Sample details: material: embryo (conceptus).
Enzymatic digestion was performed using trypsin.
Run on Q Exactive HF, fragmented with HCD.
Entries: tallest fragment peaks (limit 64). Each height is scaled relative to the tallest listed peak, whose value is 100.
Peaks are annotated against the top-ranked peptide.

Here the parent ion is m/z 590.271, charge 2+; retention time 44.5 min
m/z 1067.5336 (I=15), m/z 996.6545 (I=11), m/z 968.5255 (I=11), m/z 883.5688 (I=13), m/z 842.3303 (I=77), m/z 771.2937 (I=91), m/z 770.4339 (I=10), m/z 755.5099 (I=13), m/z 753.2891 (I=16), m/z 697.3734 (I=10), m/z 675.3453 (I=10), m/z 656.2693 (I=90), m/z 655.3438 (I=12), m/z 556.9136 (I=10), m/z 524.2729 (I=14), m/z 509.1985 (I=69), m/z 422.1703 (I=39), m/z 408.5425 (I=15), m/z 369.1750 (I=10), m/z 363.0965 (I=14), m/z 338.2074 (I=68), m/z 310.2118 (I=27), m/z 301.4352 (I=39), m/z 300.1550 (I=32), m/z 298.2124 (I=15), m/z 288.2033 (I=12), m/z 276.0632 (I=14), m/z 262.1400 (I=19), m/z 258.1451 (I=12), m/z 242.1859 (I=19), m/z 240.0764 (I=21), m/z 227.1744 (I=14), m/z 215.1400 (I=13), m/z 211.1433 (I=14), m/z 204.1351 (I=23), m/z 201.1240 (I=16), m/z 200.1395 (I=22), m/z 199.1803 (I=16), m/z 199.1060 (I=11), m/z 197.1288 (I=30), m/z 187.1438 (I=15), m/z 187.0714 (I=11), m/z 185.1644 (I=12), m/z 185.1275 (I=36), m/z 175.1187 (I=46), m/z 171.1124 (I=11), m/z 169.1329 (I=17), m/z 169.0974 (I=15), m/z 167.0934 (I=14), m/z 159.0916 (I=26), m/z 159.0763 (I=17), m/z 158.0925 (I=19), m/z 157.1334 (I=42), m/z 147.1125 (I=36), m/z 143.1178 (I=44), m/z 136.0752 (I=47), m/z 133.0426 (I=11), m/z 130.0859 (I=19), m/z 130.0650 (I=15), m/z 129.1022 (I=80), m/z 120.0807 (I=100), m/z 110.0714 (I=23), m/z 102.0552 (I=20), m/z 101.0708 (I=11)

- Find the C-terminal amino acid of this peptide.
  Lysine, written K.

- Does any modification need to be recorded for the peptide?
  Yes; cyclisation to pyroglutamate on the N-terminus and carbamidomethylation on C8.

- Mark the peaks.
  {"imm Q": 101.0708, "imm F": 120.0807, "y1-18": 129.1022, "y1-17": 130.0859, "imm C(cam)": 133.0426, "y1": 147.1125, "int LA-28": 157.1334, "int AD-28": 159.0763, "int LA": 185.1275, "int AD": 187.0714, "a2": 197.1288, "int LL-28": 199.1803, "int LL": 227.1744, "y2": 262.1400, "int C[Carbamidomethyl]D": 276.0632, "int LLA": 298.2124, "int LAD": 300.1550, "a3": 310.2118, "b3": 338.2074, "int SC[Carbamidomethyl]D": 363.0965, "y3": 422.1703, "y4": 509.1985, "b5": 524.2729, "y5": 656.2693, "y6-18": 753.2891, "y6": 771.2937, "y7": 842.3303}

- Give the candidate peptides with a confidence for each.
  1. [Gln->pyro-Glu]-QLLADFSC[Carbamidomethyl]DK (prob. 99%)